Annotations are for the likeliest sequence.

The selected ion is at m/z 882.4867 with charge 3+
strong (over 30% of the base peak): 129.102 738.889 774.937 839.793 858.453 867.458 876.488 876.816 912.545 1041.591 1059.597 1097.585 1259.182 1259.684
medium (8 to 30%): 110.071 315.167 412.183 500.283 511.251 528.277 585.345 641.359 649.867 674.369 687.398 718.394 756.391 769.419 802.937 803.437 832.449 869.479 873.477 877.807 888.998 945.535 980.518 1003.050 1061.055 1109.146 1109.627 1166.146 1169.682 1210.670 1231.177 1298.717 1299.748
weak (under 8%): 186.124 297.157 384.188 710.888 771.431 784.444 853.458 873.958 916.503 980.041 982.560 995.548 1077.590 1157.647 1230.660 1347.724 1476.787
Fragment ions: 687.398 y6 | 912.545 y8 +PK | 1041.591 y9 +E | 1169.682 y10 +K | 585.345 y10++ | 1298.717 y11 +E | 649.867 y11++ | 718.394 y12++ +H | 774.937 y13++ +L | 832.449 y14++ +D | 888.998 y15++ +L | 945.535 y16++ +I | 1003.050 y17++ +D | 1059.597 y18++ +I | 1166.146 y20++ +NV | 1230.660 y21++ +E | 1259.182 y22++ +G | 839.793 y22+++ | 186.124 b2 +KG | 315.167 b3 +E | 528.277 b5 +NV | 641.359 b6 +I | 756.391 b7 +D | 869.479 b8 +I | 982.560 b9 +L | 1097.585 b10 +D | 1210.670 b11 +L | 1347.724 b12 +H | 674.369 b12++ | 1476.787 b13 +E | 738.889 b13++ | 802.937 b14++ +K | 867.458 b15++ +E | 980.041 b17++ +PK | 129.102 y1-H2O | 1157.647 y20-NH3++ | 297.157 b3-H2O | 412.183 b4-NH3 | 511.251 b5-NH3 | 858.453 b15-H2O++ | 500.283 a5 | 876.488 precursor-H2O+++ | 876.816 precursor-NH3+++ | 110.071 immonium H | 803.437 b14++ iso1 | 1259.684 y22++ iso1
Plausible peptides: {"KGENVIDILDLHEKEPKPVRGMK": "firm, 99%"}
PTMs: none
Formula: C116H197N33O35S
Calculated mass: 2644.4371 Da
Precursor error: +0.5 ppm
Bond coverage: 15 of 22
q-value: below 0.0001
Protein: Beta-galactosidase (Amuc_0771, B2UQ71)
Protein positions: 603-625
Organism: Akkermansia muciniphila
Residues whose order the peaks leave open: N4-V5, P16-K17, P18-K23

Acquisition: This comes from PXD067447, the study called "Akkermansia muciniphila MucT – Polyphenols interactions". The analysed material came from Akkermansia muciniphila ATCC BAA-835. The proteins underwent trypsin digestion. Instrument = Orbitrap Exploris 480; fragmentation = HCD.